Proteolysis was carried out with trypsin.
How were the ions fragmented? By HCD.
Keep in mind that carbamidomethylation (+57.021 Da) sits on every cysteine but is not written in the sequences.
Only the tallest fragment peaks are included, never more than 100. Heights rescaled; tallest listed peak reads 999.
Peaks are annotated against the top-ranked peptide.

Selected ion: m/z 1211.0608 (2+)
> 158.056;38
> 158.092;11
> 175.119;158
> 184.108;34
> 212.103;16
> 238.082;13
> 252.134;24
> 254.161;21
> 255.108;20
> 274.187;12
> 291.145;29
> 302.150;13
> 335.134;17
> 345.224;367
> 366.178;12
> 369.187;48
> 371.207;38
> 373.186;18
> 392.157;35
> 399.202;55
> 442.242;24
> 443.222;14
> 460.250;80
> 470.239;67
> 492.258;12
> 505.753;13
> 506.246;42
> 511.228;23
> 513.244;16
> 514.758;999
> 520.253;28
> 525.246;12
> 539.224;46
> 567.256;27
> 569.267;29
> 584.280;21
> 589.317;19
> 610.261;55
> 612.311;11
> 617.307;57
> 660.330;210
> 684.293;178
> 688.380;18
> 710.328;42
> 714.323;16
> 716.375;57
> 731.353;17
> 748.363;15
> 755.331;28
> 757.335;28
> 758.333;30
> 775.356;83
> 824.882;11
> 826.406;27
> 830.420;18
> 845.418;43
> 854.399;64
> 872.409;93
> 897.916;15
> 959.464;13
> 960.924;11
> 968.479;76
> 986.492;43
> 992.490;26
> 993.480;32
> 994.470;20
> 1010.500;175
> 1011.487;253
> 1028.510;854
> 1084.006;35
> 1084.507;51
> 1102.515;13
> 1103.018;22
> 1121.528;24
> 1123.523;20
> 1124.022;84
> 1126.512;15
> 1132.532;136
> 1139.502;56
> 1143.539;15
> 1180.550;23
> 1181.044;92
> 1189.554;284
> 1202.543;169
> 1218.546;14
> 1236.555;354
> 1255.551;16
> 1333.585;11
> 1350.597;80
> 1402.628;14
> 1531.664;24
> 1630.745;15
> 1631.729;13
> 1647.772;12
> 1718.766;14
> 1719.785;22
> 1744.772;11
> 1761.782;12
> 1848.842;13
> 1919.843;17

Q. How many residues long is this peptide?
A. Length: 21 residues.

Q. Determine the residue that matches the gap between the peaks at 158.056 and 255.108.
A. The residue mass of proline (P) is 97.053, which matches the gap of 97.052.

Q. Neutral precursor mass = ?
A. Mass (neutral) 2420.107 Da, computed as (m/z − 1.00728) × 2.

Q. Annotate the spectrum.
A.
175.119: y1
274.187: y2
345.224: y3
460.250: y4
660.330: y6
775.356: y7
1028.510: y9
1143.539: y10
710.328: y12 2+
1647.772: y14
897.916: y15 2+
1084.006: y19 2+
1132.532: y20 2+
158.056: b1
255.108: b2
1761.782: b15
158.092: y1-NH3
442.242: y4-H2O
443.222: y4-NH3
758.333: y7-NH3
1010.500: y9-H2O
1011.487: y9-NH3
1126.512: y10-NH3
1255.551: y11-NH3
1402.628: y12-NH3
1531.664: y13-NH3
1630.745: y14-NH3
1848.842: y16-NH3
1123.523: y20-H2O 2+
238.082: b2-NH3
335.134: b3-NH3
392.157: b4-NH3
539.224: b5-NH3
610.261: b6-NH3
757.335: b7-NH3
1744.772: b15-NH3
1202.543: precursor-NH3 2+
252.134: internal-PPG
254.161: internal-PR
302.150: internal-PGF
366.178: internal-FAF
369.187: internal-DPR
373.186: internal-PGFA
399.202: internal-PPGF
470.239: internal-PPGFA
520.253: internal-PGFAF
569.267: internal-PRDAE
617.307: internal-PPGFAF
684.293: internal-PRDAED
1084.507: y19 2+ M+1

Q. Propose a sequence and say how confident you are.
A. [+43.0058]-NPPGFAFVEFEDPRDAEDAVR (99%)